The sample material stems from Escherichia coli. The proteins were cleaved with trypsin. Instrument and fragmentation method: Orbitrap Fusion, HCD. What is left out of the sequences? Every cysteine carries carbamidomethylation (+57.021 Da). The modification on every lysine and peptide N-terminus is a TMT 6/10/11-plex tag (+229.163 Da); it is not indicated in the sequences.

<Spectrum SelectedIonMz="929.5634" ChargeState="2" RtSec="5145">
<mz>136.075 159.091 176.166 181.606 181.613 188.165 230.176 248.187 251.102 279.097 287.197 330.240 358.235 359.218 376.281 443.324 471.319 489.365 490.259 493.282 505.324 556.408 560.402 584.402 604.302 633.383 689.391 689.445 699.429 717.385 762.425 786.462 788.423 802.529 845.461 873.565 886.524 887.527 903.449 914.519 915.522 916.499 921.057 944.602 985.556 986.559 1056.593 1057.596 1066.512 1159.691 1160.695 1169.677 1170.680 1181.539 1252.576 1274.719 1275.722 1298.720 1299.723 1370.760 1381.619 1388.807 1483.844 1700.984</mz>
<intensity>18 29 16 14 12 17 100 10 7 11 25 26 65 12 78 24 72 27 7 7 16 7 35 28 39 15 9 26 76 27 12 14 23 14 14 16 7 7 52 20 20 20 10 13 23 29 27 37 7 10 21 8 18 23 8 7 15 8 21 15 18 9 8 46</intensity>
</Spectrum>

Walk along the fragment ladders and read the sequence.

The uncharged mass of the precursor at m/z 929.5634 (2+) is 1857.112 Da.

y ions in order from the C-terminus, measured from water plus a proton (19.018):
y1 376.281: +357.263 = K(+229.16)
y2 489.365: +113.084 = L/I
y3 560.402: +71.037 = A
y4 689.445: +129.043 = E
y5 802.529: +113.084 = L/I
y6 873.565: +71.036 = A
y7 944.602: +71.037 = A
y9 1159.691: +215.089 = maybe N + T, or Q + S; order not shown
y10 1274.719: +115.028 = D
Remaining mass between the last y ion and MH+: 583.40 = an open gap

b series (read from the N-terminus; start 1.007, a proton):
b1 287.197: +286.190 = G with the terminal +229.16
b2 358.235: +71.038 = A
b3 471.319: +113.084 = L/I
b4 584.402: +113.083 = L/I
b5 699.429: +115.027 = D
b6 786.462: +87.033 = S
b7 914.519: +128.057 = Q
b8 985.556: +71.037 = A
b9 1056.593: +71.037 = A
b10 1169.677: +113.084 = L/I
b11 1298.720: +129.043 = E
What remains between the final b ion and the whole peptide (MH+, less water)? 541.39 = an open gap

Sequence matched: GALIDSQAAIEALK (theoretical mass 1857.098 Da). Note that the steps do not separate L from I.

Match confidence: 0.99
Peak assignments: [(376.28, "y1"), (489.37, "y2"), (560.40, "y3"), (689.45, "y4"), (802.53, "y5"), (873.57, "y6"), (944.60, "y7"), (1159.69, "y9"), (1274.72, "y10"), (287.20, "b1"), (358.24, "b2"), (471.32, "b3"), (584.40, "b4"), (699.43, "b5"), (786.46, "b6"), (914.52, "b7"), (985.56, "b8"), (1056.59, "b9"), (1169.68, "b10"), (1298.72, "b11"), (1370.76, "y11-NH3"), (1483.84, "y12-NH3"), (330.24, "a2"), (443.32, "a3"), (556.41, "a4"), (886.52, "a7"), (921.06, "parent-NH3²⁺"), (887.53, "a7 iso1"), (915.52, "b7 iso1")]